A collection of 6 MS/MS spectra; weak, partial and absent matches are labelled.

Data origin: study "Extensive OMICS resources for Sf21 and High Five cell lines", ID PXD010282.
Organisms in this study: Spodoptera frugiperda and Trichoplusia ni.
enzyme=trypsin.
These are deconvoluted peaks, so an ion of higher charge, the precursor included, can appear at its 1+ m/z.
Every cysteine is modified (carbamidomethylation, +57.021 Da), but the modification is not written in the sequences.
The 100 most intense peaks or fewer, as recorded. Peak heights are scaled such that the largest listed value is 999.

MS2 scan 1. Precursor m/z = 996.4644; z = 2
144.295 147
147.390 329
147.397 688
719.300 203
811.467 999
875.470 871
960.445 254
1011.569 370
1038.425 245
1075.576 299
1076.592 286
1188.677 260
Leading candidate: DSDNQDEISLPM[Oxidation]ELLTR
ID confidence: toss-up, 60%
Alternative assignments: nothing close
Peak labels:
  875.470 y7
  1075.576 y9
  1188.677 y10
  811.467 y7-CH4SO

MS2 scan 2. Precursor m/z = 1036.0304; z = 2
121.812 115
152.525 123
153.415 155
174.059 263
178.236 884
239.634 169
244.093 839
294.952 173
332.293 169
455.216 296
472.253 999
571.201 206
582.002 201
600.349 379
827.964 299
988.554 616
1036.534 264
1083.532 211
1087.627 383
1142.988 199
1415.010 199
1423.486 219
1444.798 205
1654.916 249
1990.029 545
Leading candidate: [Acetyl]-MAGDPLDELVQFLKPEAR
ID confidence: very likely, 90%
Alternative assignments: nothing close
Modifications: acetylation on the N-terminus
Intensity explained: 52%
Protein: Protein HGH1 homolog (LOC113509017, A0A7E5X5L4)
Peak labels:
  472.253 y4
  600.349 y5
  988.554 y8
  1087.627 y9
  1654.916 y14
  827.964 y14²⁺
  174.059 b1
  244.093 int. AGD
  455.216 int. PLDE

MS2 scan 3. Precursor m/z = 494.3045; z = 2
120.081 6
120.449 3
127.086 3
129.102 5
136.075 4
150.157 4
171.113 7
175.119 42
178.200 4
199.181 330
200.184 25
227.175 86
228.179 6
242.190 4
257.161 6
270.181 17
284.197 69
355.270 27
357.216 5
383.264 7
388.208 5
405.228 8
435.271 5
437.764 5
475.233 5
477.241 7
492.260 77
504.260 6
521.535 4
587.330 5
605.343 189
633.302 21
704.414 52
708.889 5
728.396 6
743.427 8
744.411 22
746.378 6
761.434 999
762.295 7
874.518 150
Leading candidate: IIGVLSMVR
ID confidence: near certain, 99%
Alternative assignments: nothing close
Modifications: none
Intensity explained: 95%
Protein: tRNA (guanine(26)-N(2))-dimethyltransferase (LOC113493799, A0A7E5VH22)
Peak labels:
  175.119 y1
  405.228 y3
  492.260 y4
  605.343 y5
  704.414 y6
  761.434 y7
  874.518 y8
  437.764 y8²⁺
  227.175 b2
  284.197 b3
  383.264 b4
  257.161 y2-NH3
  475.233 y4-NH3
  587.330 y5-H2O
  743.427 y7-H2O
  744.411 y7-NH3
  199.181 a2
  355.270 a4
  171.113 int. IG
  270.181 int. IGV
  357.216 int. GVLS
  200.184 a2 M+1
  228.179 b2 M+1

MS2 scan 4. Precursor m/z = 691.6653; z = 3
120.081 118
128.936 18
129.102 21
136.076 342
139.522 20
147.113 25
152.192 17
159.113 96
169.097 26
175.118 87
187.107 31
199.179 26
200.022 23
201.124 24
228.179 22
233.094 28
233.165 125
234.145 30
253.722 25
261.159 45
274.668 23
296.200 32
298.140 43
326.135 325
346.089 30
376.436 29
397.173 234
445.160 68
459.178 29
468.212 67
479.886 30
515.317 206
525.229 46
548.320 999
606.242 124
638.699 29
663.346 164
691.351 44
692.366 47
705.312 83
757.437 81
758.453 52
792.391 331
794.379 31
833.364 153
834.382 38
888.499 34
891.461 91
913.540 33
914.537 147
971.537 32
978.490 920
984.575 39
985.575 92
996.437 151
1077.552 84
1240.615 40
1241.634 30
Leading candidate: FLDDDVQYVSVEDPYIR
ID confidence: near certain, 99%
Alternative assignments: nothing close
Modifications: none
Intensity explained: 67%
Protein: MIT domain-containing protein 1-like (LOC113500222, A0A7E5W7T5)
Peak labels:
  175.118 y1
  548.320 y4
  274.668 y4²⁺
  663.346 y5
  792.391 y6
  891.461 y7
  978.490 y8
  1077.552 y9
  1240.615 y10
  261.159 b2
  606.242 b5
  705.312 b6
  833.364 b7
  996.437 b8
  233.165 a2
  159.113 int. VS-CO
  169.097 int. VS-H2O
  187.107 int. VS
  346.089 int. DDD
  445.160 int. DDDV
  120.081 immonium F
  136.076 immonium Y

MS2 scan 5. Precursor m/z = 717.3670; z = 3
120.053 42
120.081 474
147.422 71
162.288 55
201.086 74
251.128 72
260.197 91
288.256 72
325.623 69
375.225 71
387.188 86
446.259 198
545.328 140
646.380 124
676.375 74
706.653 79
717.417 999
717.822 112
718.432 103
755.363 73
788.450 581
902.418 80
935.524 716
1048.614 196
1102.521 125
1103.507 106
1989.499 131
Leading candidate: VNSEELTEAELFAATVADIK
ID confidence: very likely, 90%
Alternative assignments: nothing close
Modifications: none
Intensity explained: 58%
Protein: Protein diaphanous isoform X1 (LOC113502281, A0A7E5WFW2)
Peak labels:
  260.197 y2
  375.225 y3
  446.259 y4
  545.328 y5
  646.380 y6
  788.450 y8
  935.524 y9
  1048.614 y10
  902.418 b8
  755.363 b7-H2O
  201.086 int. EA
  387.188 int. TVAD
  120.081 immonium F

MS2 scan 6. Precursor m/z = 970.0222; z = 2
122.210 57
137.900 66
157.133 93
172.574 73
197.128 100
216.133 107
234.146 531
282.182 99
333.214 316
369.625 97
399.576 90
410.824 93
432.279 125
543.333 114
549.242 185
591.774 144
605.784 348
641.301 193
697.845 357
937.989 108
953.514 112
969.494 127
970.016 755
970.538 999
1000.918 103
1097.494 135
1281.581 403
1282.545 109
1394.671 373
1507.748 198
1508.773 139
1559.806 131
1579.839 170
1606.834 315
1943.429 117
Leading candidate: ALPVPERNDCEIIVVSK
ID confidence: very likely, 90%
Alternative assignments: nothing close
Modifications: only the fixed ones
Intensity explained: 53%
Protein: Nuclear receptor coactivator 5 (LOC113501070, A0A7E5WCI1)
Peak labels:
  234.146 y2
  333.214 y3
  432.279 y4
  282.182 b3
  1281.581 b11
  641.301 b11²⁺
  1394.671 b12
  697.845 b12²⁺
  1507.748 b13
  1606.834 b14
  216.133 y2-H2O
  157.133 a2
  970.016 prec²⁺
  197.128 int. PV